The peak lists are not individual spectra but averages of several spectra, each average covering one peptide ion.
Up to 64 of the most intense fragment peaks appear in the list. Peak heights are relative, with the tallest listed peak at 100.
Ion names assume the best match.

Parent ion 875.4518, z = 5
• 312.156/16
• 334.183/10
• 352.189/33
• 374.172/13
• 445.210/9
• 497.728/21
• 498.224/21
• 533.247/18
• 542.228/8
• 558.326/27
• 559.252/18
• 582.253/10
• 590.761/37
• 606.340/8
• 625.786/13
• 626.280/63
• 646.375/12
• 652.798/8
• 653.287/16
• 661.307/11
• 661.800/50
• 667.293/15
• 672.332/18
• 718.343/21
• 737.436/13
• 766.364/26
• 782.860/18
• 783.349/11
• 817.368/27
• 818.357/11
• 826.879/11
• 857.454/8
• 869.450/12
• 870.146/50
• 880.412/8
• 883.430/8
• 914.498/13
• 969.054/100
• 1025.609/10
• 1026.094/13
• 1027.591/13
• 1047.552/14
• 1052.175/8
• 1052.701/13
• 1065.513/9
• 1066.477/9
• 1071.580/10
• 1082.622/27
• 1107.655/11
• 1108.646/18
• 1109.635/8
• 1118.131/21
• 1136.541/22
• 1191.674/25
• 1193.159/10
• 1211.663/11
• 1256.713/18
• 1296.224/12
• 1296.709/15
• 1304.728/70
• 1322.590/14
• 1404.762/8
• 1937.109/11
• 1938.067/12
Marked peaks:
- 558.326: y5
- 914.498: y8 +DQL
- 1027.591: y9 +L
- 1256.713: y11 +TK
- 1937.109: y17
- 969.054: y17++
- 646.375: y17+++
- 1025.609: y18++ +L
- 667.293: b5
- 766.364: b6 +V
- 880.412: b7 +N
- 497.728: b8++ +N
- 533.247: b9++ +A
- 590.761: b10++ +N(+0.98)
- 626.280: b11++ +A
- 1322.590: b12 +A
- 661.800: b12++
- 718.343: b13++ +L
- 782.860: b14++ +E
- 1109.635: y20-H2O++
- 1296.224: y23-H2O++
- 1296.709: y23-NH3++
- 582.253: b10-NH3++
- 652.798: b12-H2O++
- 653.287: b12-NH3++
- 817.368: b15-H2O++
- 374.172: internal PEF
- 445.210: internal PEFA
- 498.224: b8++ isotope
- 783.349: b14++ isotope
- 1026.094: y18++ isotope
Best match: HHQTYVNNAN(+0.98)AALESLPEFAN(+0.98)LPVEELITKLDQLPADKK
How sure: 0.65
Other contenders: HHQTYVNN(+0.98)ANAALESLPEFAN(+0.98)LPVEELITKLDQLPADKK, 0.20
Source protein: Superoxide dismutase [Mn] (sodA, P00448) | Species: Escherichia coli

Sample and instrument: Organism(s): Escherichia coli. Which fragmentation method? HCD.